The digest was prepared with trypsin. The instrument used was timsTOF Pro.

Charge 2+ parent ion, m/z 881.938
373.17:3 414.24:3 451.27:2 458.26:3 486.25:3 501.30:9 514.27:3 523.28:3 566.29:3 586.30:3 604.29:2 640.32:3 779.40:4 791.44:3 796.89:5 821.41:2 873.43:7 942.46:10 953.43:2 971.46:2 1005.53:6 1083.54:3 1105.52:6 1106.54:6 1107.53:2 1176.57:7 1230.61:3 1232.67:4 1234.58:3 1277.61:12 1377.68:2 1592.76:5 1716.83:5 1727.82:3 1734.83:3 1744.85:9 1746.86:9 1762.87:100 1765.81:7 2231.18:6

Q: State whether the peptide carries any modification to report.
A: No modification to report.

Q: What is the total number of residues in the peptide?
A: 15 residues long.

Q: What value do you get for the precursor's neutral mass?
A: With 1.00728 as the proton mass, (m/z − 1.00728) × 2 = 1761.861 Da.

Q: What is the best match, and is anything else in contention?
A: GSDLLTAYYNVDYLR, 0.99

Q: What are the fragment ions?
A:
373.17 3 b4
414.24 3 ?
451.27 2 y3
458.26 3 a5
486.25 3 b5
501.30 9 ?
514.27 3 ?
523.28 3 ?
566.29 3 y4
586.30 3 ?
604.29 2 ?
640.32 3 b7-H2O
779.40 4 y6
791.44 3 ?
796.89 5 ?
821.41 2 b8
873.43 7 parent-NH3 2+
942.46 10 y7
953.43 2 ?
971.46 2 ?
1005.53 6 ?
1083.54 3 ?
1105.52 6 y8
1106.54 6 ?
1107.53 2 ?
1176.57 7 y9
1230.61 3 ?
1232.67 4 ?
1234.58 3 ?
1277.61 12 y10
1377.68 2 ?
1592.76 5 ?
1716.83 5 ?
1727.82 3 ?
1734.83 3 ?
1744.85 9 ?
1746.86 9 ?
1762.87 100 ?
1765.81 7 ?
2231.18 6 ?

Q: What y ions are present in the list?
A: y3, y4, y6, y7, y8, y9 and y10.

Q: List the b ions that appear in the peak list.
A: b4, b5 and b8.

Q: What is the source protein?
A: Protein disulfide-isomerase (A0A8C1GGP1, Cyprinus carpio), residues 245 to 259; it is shared, with other genes numbering 5.

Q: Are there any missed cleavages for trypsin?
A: None.